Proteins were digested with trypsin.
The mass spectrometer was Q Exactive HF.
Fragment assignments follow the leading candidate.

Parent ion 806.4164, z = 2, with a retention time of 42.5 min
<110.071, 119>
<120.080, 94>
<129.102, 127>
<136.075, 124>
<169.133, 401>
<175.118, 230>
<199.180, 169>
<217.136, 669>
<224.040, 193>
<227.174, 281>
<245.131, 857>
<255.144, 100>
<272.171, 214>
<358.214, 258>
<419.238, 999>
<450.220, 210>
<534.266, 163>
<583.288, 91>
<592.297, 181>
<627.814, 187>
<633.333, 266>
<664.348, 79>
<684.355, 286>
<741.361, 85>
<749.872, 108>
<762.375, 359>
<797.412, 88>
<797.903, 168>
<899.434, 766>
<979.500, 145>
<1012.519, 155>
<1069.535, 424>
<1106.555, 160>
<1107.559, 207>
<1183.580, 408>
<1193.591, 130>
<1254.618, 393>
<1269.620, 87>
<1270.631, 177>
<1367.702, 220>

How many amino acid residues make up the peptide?
Its length is 14 residues.

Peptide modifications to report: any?
The answer is no.

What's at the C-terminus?
R (arginine).

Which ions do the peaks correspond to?
immonium H 110.071 | immonium F 120.080 | y1 175.118 | a2 217.136 | b2 245.131 | y2-NH3 255.144 | y2 272.171 | b3 358.214 | y3 419.238 | y7^2+ 450.220 | y4 534.266 | b6-NH3 583.288 | y10^2+ 592.297 | y11^2+ 627.814 | y5 633.333 | y12^2+ 684.355 | y13-NH3^2+ 741.361 | y13^2+ 749.872 | y6 762.375 | prec-H2O^2+ 797.412 | prec-NH3^2+ 797.903 | y7 899.434 | b9 979.500 | y8 1012.519 | y9 1069.535 | y10 1183.580 | b11 1193.591 | y11 1254.618 | y12 1367.702

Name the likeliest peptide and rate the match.
LMLANGLHEVDFPR (secure)

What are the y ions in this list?
y1, y2, y3, y4, y5, y6, y7, y8, y9, y10, y11, y12 and y13.

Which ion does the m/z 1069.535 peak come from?
The signal at m/z 1069.535 is annotated y9: the last 9 residues (GLHEVDFPR), charge 1+.